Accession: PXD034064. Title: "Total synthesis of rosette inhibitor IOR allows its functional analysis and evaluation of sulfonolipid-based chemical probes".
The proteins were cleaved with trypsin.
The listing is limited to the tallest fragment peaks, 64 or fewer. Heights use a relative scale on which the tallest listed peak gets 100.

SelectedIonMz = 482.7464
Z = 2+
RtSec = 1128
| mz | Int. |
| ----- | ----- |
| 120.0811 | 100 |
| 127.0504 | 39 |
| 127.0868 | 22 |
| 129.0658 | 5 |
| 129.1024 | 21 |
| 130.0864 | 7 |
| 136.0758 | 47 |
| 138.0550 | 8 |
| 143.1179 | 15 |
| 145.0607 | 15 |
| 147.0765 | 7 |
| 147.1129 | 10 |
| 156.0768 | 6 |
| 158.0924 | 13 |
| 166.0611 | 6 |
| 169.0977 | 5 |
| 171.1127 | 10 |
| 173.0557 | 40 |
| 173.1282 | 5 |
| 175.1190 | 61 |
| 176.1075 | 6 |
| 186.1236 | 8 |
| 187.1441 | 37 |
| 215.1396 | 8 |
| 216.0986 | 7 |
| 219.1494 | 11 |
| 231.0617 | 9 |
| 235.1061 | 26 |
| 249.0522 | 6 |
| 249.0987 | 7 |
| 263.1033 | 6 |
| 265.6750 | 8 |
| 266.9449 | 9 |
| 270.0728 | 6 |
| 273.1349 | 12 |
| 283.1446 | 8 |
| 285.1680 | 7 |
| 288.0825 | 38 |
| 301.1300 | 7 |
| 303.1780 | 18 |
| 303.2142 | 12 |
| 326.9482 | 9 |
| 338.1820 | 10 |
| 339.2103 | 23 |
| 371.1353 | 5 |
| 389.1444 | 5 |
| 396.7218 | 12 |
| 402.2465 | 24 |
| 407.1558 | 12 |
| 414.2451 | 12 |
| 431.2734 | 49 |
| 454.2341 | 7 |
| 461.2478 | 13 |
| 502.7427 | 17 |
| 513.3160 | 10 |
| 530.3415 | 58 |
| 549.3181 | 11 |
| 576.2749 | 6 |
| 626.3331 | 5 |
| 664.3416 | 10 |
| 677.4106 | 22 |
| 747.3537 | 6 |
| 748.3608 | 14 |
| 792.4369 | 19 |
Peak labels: 120.0811 [F immonium] | 530.3415 [y4] | 431.2734 [y3] | 173.0557 [b2] | 288.0825 [b3] | 235.1061 [int DF-28] | 339.2103 [y5^2+] | 677.4106 [y5] | 129.1024 [y1-18] | 792.4369 [y6] | 145.0607 [a2] | 303.2142 [y2] | 396.7218 [y6^2+] | 414.2451 [y3-17] | 147.1129 [y1] | 513.3160 [y4-17] | 231.0617 [int DD] | 265.6750 [y4^2+] | 454.2341 [y7^2+] | 130.0864 [y1-17] | 285.1680 [int QR] | 263.1033 [int DF] | 270.0728 [b3-18]
Hits:
- GDDFVQRK [99%]
PTMs: none; Precursor mass error: +0.9 ppm; Matched intensity: 49%; Bond coverage: 7 of 7; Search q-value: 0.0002; Neutral mass: 963.478 Da